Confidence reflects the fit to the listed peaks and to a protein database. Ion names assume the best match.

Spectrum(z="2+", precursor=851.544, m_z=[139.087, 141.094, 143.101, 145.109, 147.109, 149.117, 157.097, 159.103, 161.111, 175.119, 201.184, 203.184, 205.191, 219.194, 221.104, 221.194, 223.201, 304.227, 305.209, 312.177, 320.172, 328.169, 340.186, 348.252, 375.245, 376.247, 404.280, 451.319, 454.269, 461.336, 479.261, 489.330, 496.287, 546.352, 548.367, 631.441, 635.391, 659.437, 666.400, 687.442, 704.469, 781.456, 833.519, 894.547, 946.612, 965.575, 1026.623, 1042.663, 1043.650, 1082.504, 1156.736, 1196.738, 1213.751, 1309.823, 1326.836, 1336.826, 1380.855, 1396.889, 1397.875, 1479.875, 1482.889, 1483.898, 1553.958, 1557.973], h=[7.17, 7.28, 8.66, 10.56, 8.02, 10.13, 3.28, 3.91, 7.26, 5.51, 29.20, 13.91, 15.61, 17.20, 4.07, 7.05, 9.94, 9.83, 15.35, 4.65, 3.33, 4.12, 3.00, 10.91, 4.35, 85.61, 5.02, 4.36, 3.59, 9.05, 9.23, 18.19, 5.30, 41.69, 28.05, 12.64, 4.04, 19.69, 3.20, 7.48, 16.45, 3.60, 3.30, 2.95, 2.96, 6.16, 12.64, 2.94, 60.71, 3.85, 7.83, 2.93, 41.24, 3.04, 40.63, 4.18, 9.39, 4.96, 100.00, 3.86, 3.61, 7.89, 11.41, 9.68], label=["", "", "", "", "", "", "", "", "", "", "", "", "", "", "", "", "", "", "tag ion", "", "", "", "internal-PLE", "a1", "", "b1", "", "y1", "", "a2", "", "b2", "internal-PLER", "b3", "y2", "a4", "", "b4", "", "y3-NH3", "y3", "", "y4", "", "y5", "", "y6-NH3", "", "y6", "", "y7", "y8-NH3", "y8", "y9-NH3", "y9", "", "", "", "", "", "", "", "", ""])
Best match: [iTRAQ8plex]-ALGLPLERPK[iTRAQ8plex]
Estimated confidence: very high
Runners-up: n/a
Elemental formula: C64[13C]14H136N20[15N]2O19
Monoisotopic mass: 1701.0762 Da
Matched intensity: 53%
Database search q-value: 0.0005
From protein: Citrate synthase (PHATRDRAFT_30145, B7G9P5)
Residues: 449-458
Species: Phaeodactylum tricornutum
Order not fixed by the main ion series: none

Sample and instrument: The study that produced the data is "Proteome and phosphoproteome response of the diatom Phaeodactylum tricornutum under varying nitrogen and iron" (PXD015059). The specimen is from Phaeodactylum tricornutum. The sample was digested using trypsin. Instrument: LTQ Orbitrap Velos.